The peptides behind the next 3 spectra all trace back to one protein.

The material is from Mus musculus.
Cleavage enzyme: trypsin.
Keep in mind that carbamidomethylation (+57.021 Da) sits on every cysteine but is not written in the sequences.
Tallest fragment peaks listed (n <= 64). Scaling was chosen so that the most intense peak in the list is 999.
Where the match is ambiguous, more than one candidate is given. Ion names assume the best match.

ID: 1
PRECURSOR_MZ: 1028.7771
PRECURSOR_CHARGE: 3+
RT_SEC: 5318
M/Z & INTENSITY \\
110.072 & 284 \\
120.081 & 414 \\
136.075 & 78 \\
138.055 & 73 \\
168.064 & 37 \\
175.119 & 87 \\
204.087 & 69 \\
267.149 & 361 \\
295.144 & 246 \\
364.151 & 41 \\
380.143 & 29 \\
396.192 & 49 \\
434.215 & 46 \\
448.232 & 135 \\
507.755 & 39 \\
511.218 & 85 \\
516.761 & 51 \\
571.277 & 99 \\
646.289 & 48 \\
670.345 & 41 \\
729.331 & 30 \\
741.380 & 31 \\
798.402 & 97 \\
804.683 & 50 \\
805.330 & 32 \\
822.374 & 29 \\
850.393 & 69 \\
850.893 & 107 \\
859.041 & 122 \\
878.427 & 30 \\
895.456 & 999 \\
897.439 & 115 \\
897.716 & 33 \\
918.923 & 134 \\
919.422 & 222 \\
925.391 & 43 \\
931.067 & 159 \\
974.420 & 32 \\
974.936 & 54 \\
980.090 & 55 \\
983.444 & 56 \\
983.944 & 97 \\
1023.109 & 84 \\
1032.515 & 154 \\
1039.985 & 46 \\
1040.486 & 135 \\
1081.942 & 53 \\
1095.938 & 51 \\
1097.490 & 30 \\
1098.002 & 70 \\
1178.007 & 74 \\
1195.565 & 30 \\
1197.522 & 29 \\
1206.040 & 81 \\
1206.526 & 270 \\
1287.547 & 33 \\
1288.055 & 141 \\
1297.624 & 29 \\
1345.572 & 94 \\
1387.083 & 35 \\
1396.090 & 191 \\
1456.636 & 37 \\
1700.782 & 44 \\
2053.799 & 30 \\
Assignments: 895.456: y8, 120.081: immonium F, 267.149: a2, 110.072: immonium H, 295.144: b2, 919.422: y16^2+i, 1032.515: y9, 448.232: y8^2, 918.923: y16^2, 850.893: y15^2+i, 571.277: y4, 983.944: y17^2+i, 798.402: y7, 175.119: y1, 511.218: b4, 1023.109: prec-17^3, 136.075: immonium Y, 850.393: y15^2, 983.444: y17^2, 974.936: y17-17^2, 516.761: y9^2, 396.192: b3, 434.215: y3, 1039.985: y18^2, 364.151: internal FTD, 670.345: y5, 1387.083: y24-17^2, 1287.547: y22^2, 741.380: y6, 1097.490: y19^2, 878.427: y8-17, 1197.522: y21-17^2, 380.143: internal TDY
Putative peptide: FFTDYGCDIEHGSVCTYHPGAVHCVR (confidence 99%)

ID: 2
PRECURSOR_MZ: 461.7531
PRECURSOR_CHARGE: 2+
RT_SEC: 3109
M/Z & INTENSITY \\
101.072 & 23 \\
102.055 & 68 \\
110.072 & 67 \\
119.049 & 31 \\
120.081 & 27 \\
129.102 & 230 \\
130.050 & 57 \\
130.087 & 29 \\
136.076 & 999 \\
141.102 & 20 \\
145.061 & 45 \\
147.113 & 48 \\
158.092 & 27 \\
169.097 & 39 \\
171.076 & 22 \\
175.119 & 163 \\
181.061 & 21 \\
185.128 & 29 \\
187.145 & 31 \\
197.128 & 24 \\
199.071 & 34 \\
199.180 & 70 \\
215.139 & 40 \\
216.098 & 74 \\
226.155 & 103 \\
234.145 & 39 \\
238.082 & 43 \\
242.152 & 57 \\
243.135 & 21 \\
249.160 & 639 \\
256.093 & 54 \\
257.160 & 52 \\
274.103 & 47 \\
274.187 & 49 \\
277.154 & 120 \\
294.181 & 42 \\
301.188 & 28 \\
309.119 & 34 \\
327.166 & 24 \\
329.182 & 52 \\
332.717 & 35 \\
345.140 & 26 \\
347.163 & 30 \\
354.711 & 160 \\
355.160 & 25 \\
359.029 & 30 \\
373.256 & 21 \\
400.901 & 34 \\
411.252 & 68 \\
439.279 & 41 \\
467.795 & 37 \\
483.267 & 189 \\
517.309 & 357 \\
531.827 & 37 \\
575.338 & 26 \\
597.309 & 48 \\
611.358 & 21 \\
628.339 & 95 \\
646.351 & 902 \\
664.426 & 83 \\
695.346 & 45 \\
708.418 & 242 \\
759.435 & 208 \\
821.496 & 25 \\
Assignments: 136.076: immonium Y, 646.351: y6, 249.160: a2, 517.309: y5, 759.435: y7, 175.119: y1, 277.154: b2, 628.339: y6-18, 102.055: immonium E, 256.093: internal EGS-18, 257.160: y2-17, 274.187: y2, 274.103: internal EGS, 145.061: internal GS, 215.139: internal LE-28, 158.092: y1-17, 243.135: internal LE, 373.256: y3
Putative peptide: YLEGSVVR (confidence 99%)

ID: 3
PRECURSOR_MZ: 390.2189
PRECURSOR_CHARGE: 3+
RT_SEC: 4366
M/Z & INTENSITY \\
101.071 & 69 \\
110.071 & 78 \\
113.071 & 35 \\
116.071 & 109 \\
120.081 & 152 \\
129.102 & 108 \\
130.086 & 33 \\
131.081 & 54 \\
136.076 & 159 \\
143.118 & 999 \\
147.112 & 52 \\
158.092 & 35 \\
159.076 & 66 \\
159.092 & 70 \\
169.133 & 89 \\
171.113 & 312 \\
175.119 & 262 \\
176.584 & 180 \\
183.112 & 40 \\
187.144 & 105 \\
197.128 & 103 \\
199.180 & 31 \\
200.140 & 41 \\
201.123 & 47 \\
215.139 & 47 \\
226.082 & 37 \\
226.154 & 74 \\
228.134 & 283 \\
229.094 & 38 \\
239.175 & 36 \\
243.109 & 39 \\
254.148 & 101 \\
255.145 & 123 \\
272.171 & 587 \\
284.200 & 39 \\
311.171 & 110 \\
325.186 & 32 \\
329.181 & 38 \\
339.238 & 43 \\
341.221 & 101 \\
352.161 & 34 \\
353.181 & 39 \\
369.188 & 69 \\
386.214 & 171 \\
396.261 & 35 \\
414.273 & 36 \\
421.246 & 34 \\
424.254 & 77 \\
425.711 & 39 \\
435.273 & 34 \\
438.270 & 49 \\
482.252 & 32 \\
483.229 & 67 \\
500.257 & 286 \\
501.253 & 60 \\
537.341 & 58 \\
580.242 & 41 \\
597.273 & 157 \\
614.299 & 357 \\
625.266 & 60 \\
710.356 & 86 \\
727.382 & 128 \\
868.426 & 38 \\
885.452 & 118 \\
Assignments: 143.118: a2, 272.171: y2, 614.299: y5, 171.113: b2, 500.257: y4, 228.134: internal LN, 175.119: y1, 386.214: y3, 597.273: y5-17, 727.382: y6, 255.145: y2-17, 885.452: y8, 311.171: internal TLN-18, 187.144: internal TL-28, 197.128: internal TL-18, 341.221: b4, 710.356: y6-17, 424.254: b5-18, 369.188: y3-17, 483.229: y4-17, 159.076: internal GT, 537.341: b6-18, 131.081: internal GT-28, 215.139: internal TL, 200.140: internal LN-28, 284.200: b3, 329.181: internal TLN, 229.094: internal NN, 868.426: y8-17, 158.092: y1-17
Putative peptide: GLLGTLNNNPR (confidence 99%)

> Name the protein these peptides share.
Sushi domain-containing protein 2 (Susd2, Q9DBX3).

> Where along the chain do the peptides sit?
FFTDYGCDIEHGSVCTYHPGAVHCVR (324-349), GLLGTLNNNPR (591-601), YLEGSVVR (738-745).

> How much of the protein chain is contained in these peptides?
The coverage comes to 45 of 820 residues, or 5%.